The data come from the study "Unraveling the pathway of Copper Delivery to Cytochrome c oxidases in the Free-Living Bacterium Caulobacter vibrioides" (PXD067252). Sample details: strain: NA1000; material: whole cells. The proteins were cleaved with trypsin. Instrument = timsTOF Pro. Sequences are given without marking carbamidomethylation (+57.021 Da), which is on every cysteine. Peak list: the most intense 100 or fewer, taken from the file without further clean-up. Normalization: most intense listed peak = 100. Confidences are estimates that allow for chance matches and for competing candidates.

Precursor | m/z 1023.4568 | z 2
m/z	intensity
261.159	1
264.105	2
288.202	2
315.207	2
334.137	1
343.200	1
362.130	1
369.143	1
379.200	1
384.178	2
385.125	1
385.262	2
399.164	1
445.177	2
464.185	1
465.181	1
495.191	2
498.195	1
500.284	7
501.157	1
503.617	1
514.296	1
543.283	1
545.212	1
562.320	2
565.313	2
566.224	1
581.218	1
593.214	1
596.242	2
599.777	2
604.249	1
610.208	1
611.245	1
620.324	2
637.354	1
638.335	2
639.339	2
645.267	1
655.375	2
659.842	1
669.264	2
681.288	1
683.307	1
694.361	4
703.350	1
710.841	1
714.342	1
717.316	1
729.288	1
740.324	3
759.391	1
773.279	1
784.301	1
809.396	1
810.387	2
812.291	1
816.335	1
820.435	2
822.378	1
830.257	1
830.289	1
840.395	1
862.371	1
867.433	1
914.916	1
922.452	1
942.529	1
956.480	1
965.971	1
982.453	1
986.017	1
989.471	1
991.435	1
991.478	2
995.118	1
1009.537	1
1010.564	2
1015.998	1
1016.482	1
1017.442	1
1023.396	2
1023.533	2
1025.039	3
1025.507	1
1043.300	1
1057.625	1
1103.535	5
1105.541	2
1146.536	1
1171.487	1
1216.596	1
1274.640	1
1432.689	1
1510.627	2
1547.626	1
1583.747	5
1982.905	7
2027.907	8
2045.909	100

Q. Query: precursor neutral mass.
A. That works out to 2044.899 Da: (m/z − 1.00728) × 2.

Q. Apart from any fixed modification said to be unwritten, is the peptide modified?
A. Yes. The peptide carries the following: oxidation on M5.

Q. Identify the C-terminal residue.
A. That is arginine (R).

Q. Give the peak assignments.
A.
ion	m/z
y2+ +LR	288.202
y4+ +PD	500.284
y6+ +GH	694.361
y7+ +D	809.396
y9+ +FF	1103.535
y10+ +I	1216.596
y13+ +M[+15.9949]YG	1583.747
b5+	610.208
b6+ +Y	773.279
b7+ +G	830.289
y5-NH3+	620.324
y15-NH3++	914.916
b4-H2O+	445.177
b7-H2O+	812.291
p+	2045.909

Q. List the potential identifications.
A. EAFDM[+15.9949]YGIFFDGHPDLR (confidence 99%)

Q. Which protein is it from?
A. NADH-quinone oxidoreductase subunit C (nuoC, Q9A6X2), residues 114 to 130.

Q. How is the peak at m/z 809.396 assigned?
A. It is y7+ at m/z 809.396: the last 7 residues (DGHPDLR), charge 1+.

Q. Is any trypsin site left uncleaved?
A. Zero.